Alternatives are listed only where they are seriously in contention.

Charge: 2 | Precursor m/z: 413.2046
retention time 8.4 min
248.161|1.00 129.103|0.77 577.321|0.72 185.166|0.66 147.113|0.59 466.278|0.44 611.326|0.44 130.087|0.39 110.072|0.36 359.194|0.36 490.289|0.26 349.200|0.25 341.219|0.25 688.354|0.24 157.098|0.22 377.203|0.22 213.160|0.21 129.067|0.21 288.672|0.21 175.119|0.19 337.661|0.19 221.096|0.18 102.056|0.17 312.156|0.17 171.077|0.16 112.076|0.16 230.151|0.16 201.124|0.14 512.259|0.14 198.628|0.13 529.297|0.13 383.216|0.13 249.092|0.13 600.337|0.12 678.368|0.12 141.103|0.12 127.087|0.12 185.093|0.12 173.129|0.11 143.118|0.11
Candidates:
- M[+15.9949]TSLETK	0.99
Modifications: oxidation on M1 | Mass error: -0.4 ppm | Cleavages seen: 6 of 6 | From protein: Proliferation marker protein Ki-67 (MKI67, P46013) | Precursor neutral mass: 824.395 Da | Residues whose order the peaks leave open: none
Interpreted peaks:
248.161|1.00 [y2] 129.103|0.77 [y1-H2O] 577.321|0.72 [y5] 185.166|0.66 [unknown] 147.113|0.59 [y1] 466.278|0.44 [unknown] 611.326|0.44 [unknown] 130.087|0.39 [y1-NH3] 110.072|0.36 [unknown] 359.194|0.36 [y3-H2O] 490.289|0.26 [y4] 349.200|0.25 [unknown] 341.219|0.25 [unknown] 688.354|0.24 [unknown] 157.098|0.22 [unknown] 377.203|0.22 [y3] 213.160|0.21 [unknown] 129.067|0.21 [unknown] 288.672|0.21 [unknown] 175.119|0.19 [unknown] 337.661|0.19 [unknown] 221.096|0.18 [a2] 102.056|0.17 [imm E] 312.156|0.17 [unknown] 171.077|0.16 [unknown] 112.076|0.16 [unknown] 230.151|0.16 [y2-H2O] 201.124|0.14 [unknown] 512.259|0.14 [unknown] 198.628|0.13 [unknown] 529.297|0.13 [unknown] 383.216|0.13 [unknown] 249.092|0.13 [b2] 600.337|0.12 [unknown] 678.368|0.12 [y6] 141.103|0.12 [unknown] 127.087|0.12 [unknown] 185.093|0.12 [b2-CH4SO] 173.129|0.11 [unknown] 143.118|0.11 [unknown]

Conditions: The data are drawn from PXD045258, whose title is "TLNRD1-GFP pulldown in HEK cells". Taxonomy: Homo sapiens. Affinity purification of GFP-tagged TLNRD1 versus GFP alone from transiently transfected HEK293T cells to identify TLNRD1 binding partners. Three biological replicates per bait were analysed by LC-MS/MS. Recorded for this sample: strain: HEK293T; material: cell lysate; genotype: transient expression of GFP; treatment: GFP bait (control); medium: DMEM with 10% fetal bovine serum; extract: GFP-Trap pulldown. The digesting enzyme was trypsin. Instrument and fragmentation method: Orbitrap Fusion Lumos, HCD.